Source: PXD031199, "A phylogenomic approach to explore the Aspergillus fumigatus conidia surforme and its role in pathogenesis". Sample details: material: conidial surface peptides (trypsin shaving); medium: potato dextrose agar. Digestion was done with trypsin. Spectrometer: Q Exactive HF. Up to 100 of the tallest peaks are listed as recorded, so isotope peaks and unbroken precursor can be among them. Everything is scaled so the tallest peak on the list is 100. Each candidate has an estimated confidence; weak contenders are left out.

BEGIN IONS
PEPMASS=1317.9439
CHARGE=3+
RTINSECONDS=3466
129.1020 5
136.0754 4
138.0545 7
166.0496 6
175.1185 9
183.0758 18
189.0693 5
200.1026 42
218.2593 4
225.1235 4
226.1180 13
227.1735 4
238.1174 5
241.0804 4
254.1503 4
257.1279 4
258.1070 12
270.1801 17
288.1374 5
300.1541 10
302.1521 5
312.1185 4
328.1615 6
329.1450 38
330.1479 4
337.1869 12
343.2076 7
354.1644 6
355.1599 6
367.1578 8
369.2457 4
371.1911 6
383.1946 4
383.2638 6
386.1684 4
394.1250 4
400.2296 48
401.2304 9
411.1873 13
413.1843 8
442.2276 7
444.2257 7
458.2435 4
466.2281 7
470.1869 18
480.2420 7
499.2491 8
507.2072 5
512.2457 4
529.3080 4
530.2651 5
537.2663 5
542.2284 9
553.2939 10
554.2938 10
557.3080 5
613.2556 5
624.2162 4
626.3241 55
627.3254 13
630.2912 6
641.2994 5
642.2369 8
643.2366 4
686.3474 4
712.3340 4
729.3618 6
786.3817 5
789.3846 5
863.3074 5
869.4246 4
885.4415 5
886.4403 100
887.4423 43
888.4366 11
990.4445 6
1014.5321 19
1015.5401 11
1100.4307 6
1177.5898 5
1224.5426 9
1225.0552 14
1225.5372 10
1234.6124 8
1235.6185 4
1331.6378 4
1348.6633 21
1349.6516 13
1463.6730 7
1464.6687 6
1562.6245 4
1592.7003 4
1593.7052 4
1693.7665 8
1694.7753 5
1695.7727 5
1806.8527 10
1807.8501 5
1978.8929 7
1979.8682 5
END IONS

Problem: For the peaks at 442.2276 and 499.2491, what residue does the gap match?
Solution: The gap is 57.0215, which matches glycine (G), residue mass 57.0215.

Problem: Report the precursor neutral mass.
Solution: From (m/z − 1.00728) × 3 we get 3950.810 Da.

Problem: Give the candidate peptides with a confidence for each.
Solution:
- AQELGMVGVILYDDPQEDGDITEDNGYKPYPEGPAR	confident, 99%

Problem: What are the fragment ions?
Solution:
ion	m/z
y1	175.1185
y3	343.2076
y4	400.2296
y6	626.3241
y7	789.3846
y8	886.4403
y9	1014.5321
y10	1177.5898
y11	1234.6124
y12	1348.6633
y13	1463.6730
y14	1592.7003
y15	1693.7665
y16	1806.8527
y18	1978.8929
y22 2+	1224.5426
b2	200.1026
b3	329.1450
b4	442.2276
b5	499.2491
b6	630.2912
b7	729.3618
b8	786.3817
b9	885.4415
y4-NH3	383.1946
y5-NH3	512.2457
y8-NH3	869.4246
y12-NH3	1331.6378
b2-NH3	183.0758
b3-NH3	312.1185
b6-NH3	613.2556
b7-NH3	712.3340
int(GM)	189.0693
int(PQ)	226.1180
int(IL)	227.1735
int(QE)	258.1070
int(GVI)	270.1801
int(GMV)	288.1374
int(ELG)	300.1541
int(LGM)	302.1521
int(PQE)	355.1599
int(VGVI)	369.2457
int(QEL)	371.1911
int(GVIL)	383.2638
int(YDD)	394.1250
int(DPQE)	470.1869
int(LYDD)	507.2072
int(PQEDGD)	642.2369
imm(Y)	136.0754
b3 isotope	330.1479
y4 isotope	401.2304
y6 isotope	627.3254
int(PQEDGD) isotope	643.2366
y8 isotope	887.4423
y9 isotope	1015.5401
y11 isotope	1235.6185
y13 isotope	1464.6687
y14 isotope	1593.7052
y15 isotope	1694.7753
y15 2nd isotope	1695.7727
y16 isotope	1807.8501

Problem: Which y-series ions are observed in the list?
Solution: y1, y3, y4, y6, y7, y8, y9, y10, y11, y12, y13, y14, y15, y16, y18 and y22.

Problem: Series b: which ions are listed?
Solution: b2, b3, b4, b5, b6, b7, b8 and b9.

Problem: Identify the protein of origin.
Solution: Glutamate carboxypeptidase, putative (AFUA_1G03740, Q4WK46, Aspergillus fumigatus), residues 249 to 284.